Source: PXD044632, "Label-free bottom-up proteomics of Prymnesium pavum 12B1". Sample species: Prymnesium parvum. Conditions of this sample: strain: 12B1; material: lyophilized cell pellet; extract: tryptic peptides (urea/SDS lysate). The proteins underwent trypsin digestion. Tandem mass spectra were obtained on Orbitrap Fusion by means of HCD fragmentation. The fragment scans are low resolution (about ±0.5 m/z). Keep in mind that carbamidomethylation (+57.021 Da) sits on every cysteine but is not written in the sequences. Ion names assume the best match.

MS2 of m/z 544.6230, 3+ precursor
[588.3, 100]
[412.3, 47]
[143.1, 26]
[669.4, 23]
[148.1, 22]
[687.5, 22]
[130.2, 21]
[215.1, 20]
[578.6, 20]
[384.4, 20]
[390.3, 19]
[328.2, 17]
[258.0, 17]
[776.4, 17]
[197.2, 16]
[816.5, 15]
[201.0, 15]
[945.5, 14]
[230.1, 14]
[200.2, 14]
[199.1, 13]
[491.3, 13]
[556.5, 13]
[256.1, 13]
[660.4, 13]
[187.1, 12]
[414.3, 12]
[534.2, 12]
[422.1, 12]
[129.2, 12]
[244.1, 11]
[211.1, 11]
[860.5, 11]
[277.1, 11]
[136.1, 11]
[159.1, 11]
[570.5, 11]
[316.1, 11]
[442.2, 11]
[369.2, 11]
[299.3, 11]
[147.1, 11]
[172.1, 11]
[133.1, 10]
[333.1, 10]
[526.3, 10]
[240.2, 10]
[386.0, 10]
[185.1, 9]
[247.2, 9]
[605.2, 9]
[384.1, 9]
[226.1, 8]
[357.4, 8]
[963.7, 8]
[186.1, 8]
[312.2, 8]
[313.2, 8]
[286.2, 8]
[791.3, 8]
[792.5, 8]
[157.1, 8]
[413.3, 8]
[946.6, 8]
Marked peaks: 147.1 y(1) +K, 333.1 y(2) +W, 390.3 y(3) +G, 491.3 y(4) +T, 588.3 y(5) +P, 687.5 y(6) +V, 299.3 b(3) +KLG, 412.3 b(4) +I, 669.4 b(6) +PC, 945.5 b(8) +FE, 130.2 y(1)-NH3, 816.5 y(7) or b(7), 159.1 W immonium, 413.3 b(4) M+1, 946.6 b(8) M+1
Candidate: KLGIPCFEVPTGWK
Confidence in the match: near certain, 99%
Next best: none
Calculated mass: 1630.8541 Da; Precursor mass error: -4.3 ppm; Share of listed intensity explained: 36%; Cleavages seen: 9 of 13; Species: Prymnesium parvum; Observed mass: 1630.847 Da; Stretches of unproven order: K1-G3, P5-C6, F7-E8